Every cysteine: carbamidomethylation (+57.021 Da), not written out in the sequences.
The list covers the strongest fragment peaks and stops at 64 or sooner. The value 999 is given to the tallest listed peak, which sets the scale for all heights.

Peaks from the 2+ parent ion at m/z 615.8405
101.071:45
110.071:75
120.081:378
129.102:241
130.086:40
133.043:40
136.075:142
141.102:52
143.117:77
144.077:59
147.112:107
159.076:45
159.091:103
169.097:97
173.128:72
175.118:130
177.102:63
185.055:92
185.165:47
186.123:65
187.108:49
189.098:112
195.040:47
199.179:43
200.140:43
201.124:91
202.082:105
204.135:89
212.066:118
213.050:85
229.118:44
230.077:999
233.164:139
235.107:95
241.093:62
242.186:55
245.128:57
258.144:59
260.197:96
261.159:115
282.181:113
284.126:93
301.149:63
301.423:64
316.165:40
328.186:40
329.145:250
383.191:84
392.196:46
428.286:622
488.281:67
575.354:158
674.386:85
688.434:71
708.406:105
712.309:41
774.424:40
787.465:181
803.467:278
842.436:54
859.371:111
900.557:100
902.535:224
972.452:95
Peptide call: DNVVDIFPALK (99%)
Elemental formula: C57H91N13O17
Calculated monoisotopic mass: 1229.6656 Da
Mass error: +0.7 ppm
Bond coverage: 8 of 10
Measured neutral mass: 1229.666 Da
Peak labels: 230.08: b2, 428.29: y4, 120.08: imm(F), 803.47: y7, 329.15: b3, 129.10: y1-H2O, 902.54: y8, 575.35: y5, 233.16: int IF-CO, 212.07: b2-H2O, 261.16: int IF, 282.18: int PAL, 147.11: y1, 202.08: a2, 169.10: int PA, 260.20: y2, 201.12: int DI-CO, 213.05: b2-NH3, 688.43: y6, 301.15: a3, 245.13: int FP, 242.19: y2-H2O, 141.10: int PA-CO, 229.12: int DI, 316.17: int FPA, 130.09: y1-NH3, 328.19: int VDI

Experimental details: In terms of species, the sample is from Equus caballus. Sample conditions: material: embryo (conceptus). The proteins had been digested by trypsin. Note that the data were acquired on Q Exactive HF with HCD fragmentation.